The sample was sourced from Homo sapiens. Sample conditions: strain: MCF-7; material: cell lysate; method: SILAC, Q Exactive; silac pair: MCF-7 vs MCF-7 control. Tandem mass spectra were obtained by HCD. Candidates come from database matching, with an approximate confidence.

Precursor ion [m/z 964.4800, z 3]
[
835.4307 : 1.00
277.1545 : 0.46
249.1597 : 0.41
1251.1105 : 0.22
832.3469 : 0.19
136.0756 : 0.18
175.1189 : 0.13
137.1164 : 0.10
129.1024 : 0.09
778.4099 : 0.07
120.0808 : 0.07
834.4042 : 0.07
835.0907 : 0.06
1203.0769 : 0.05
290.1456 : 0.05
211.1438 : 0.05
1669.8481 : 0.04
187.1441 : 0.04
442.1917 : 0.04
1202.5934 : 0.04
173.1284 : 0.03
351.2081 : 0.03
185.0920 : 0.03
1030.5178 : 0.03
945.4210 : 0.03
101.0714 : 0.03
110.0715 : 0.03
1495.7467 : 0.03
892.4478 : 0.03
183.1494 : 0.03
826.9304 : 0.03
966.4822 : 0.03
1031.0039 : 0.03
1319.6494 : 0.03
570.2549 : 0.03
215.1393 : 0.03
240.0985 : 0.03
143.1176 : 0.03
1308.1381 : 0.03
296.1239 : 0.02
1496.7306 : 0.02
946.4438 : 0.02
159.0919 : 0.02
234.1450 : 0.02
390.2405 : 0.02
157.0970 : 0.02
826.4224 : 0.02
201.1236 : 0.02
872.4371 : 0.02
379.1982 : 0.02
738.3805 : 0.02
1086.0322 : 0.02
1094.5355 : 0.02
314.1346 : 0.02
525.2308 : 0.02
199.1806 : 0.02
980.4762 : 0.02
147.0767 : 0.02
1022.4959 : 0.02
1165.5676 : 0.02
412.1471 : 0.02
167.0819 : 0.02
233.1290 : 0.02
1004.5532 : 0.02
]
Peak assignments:
ion	m/z
y1 +R	175.1189
y2 +D	290.1456
y6	778.4099
y8 +SD	980.4762
y11 +PLE	1319.6494
y12(2+) +R	738.3805
y14 +PP	1669.8481
y14(2+)	835.4307
y16(2+) +FD	966.4822
y17(2+) +Q	1030.5178
y18(2+) +Q	1094.5355
y20(2+) +SE	1202.5934
y21(2+) +P	1251.1105
y21(3+)	834.4042
b2 +LY	277.1545
b3 +I	390.2405
y14-NH3(2+)	826.9304
y18-NH3(2+)	1086.0322
b14-NH3(2+)	826.4224
a2	249.1597
internal-PS-CO	157.0970
internal-PS-H2O	167.0819
internal-IP-CO	183.1494
internal-PS	185.0920
internal-IP	211.1438
internal-PSE-H2O	296.1239
internal-PSE	314.1346
internal-PSEQ	442.1917
internal-PSEQQ	570.2549
imm Q	101.0714
imm F	120.0808
imm Y	136.0756
Call: LYIPSEQQFDPPRPLESDVFIEDR at M+1 [highly likely]
Chemical formula: C131H196N32O42
Theoretical neutral mass: 2889.4185 Da
Matched intensity: 74%
Backbone bonds with an ion: 13 of 23
Taxon: Homo sapiens
Precursor neutral mass: 2890.418 Da (M+1 peak)
Residues whose order the peaks leave open: L1-Y2, S5-E6, F9-D10, P14-E16, S17-D18, V19-E22